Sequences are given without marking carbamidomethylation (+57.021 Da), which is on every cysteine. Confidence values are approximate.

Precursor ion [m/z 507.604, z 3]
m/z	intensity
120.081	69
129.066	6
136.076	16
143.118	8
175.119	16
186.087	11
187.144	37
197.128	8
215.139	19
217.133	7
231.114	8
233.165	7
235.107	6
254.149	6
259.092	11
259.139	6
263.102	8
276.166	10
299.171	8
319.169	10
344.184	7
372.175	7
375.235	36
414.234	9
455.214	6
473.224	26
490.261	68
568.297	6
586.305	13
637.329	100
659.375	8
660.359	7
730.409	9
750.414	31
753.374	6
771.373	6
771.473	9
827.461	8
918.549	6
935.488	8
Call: TLEEIGQIFDVTR - 99%
Share of listed intensity explained: 82%
Fragment annotation: imm F at 120.081, y1 at 175.119, int(GQ) at 186.087, a2 at 187.144, b2-H2O at 197.128, b2 at 215.139, int(FD-CO) at 235.107, int(EE) at 259.092, y2-NH3 at 259.139, int(FD) at 263.102, y2 at 276.166, int(IGQ) at 299.171, y5++ at 319.169, b3 at 344.184, int(LEE) at 372.175, y3 at 375.235, b4-H2O at 455.214, b4 at 473.224, y4 at 490.261, b5-H2O at 568.297, b5 at 586.305, y5 at 637.329, y6 at 750.414, b7-H2O at 753.374, y8 at 935.488

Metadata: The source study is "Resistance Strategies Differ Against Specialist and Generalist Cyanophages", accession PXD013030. Sample conditions: organism: Synechococcus; treatment: cyanophage infection. The peptides come from proteins digested with trypsin. MS2 spectra: HCD, acquired on Q Exactive.